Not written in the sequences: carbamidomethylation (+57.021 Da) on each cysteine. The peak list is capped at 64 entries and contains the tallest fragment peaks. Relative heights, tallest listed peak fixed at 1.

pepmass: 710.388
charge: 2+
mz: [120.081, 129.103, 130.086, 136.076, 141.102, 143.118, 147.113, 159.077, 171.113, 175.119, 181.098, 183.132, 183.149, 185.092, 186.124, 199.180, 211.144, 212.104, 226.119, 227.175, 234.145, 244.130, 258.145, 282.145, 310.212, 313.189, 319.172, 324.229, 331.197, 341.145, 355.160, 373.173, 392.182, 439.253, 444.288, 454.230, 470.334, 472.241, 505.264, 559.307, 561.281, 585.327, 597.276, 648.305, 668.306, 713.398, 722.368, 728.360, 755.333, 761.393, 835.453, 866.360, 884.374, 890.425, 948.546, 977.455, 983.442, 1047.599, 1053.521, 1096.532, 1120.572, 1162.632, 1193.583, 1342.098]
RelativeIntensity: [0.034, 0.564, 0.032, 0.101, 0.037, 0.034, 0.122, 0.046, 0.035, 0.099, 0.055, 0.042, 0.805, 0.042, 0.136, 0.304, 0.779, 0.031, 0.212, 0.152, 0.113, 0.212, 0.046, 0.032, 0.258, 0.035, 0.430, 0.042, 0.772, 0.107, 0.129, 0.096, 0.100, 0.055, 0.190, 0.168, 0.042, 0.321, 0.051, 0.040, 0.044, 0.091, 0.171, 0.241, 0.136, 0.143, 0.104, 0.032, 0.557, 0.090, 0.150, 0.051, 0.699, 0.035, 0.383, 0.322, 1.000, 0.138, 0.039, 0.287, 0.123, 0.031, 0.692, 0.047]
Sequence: (+42.01)-SDKVILYDLPSK - 80%; alternatively SDK(+42.01)VILYDLPSK - 15%
Same sequence; the site is what is uncertain.
From protein: Uncharacterized protein (BJF96_g6527, A0A2J8EW78) | Residues: 2-13 | Taxon: Verticillium dahliae
Annotated peaks (top candidate):
129.103 → y1-H2O
130.086 → y1-NH3
136.076 → Imm-Y
147.113 → y1
234.145 → y2
313.189 → y3-H2O
331.197 → y3
355.160 → b3-H2O
373.173 → b3
392.182 → internal LYD
444.288 → y4
454.230 → b4-H2O
472.241 → b4
505.264 → internal ILYD
559.307 → y5
585.327 → b5
722.368 → y6
835.453 → y7
948.546 → y8
1047.599 → y9

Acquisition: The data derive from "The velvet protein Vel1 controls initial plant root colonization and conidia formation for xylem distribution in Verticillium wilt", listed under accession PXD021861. The sample analysed here came from Verticillium dahliae JR2. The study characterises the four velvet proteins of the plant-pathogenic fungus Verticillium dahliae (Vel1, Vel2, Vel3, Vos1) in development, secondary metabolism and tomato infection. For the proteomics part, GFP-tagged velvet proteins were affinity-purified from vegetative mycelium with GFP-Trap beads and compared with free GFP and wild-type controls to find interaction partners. Experimental condition: strain: JR2; material: mycelium; medium: potato dextrose medium; time: 72 h growth; extract: GFP-Trap affinity pull-down. Proteolysis: trypsin. Spectrometer: Q Exactive HF. Where isotope peaks gave a fragment's charge, it was converted to its singly charged m/z.